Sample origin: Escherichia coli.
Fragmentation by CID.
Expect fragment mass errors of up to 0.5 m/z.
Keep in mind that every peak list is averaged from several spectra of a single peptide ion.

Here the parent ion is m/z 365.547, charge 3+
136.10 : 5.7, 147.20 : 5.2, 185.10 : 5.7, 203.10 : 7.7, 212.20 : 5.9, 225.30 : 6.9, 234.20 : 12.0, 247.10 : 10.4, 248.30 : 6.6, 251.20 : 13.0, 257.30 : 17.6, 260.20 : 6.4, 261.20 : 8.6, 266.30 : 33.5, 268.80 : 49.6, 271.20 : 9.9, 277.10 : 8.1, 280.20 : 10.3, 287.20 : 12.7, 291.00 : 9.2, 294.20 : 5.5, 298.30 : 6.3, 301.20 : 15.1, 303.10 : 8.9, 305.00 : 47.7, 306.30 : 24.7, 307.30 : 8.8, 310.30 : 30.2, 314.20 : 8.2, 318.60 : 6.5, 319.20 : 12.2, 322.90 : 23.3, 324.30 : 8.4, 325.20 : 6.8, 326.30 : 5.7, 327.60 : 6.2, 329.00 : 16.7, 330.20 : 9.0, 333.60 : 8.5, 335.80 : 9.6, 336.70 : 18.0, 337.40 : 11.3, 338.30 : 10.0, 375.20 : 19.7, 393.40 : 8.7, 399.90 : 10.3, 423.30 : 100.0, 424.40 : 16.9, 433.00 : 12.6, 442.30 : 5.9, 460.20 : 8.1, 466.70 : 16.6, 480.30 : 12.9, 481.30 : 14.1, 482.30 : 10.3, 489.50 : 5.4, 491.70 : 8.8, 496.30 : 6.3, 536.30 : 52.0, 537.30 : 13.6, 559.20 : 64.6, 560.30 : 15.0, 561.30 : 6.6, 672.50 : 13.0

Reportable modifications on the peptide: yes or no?
Yes (oxidation on M1).

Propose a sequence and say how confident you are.
M(ox)KPSVILYK
Match confidence: near certain, 98%

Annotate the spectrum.
136.10	immonium Y
147.20	y1
212.20	y3++
268.80	y4++
280.20	b5++
310.30	y2
336.70	b6++
393.40	b7++
423.30	y3
424.40	y3 M+1
442.30	b4-H2O
460.20	b4
536.30	y4
537.30	y4 M+1
559.20	b5
560.30	b5 M+1
672.50	b6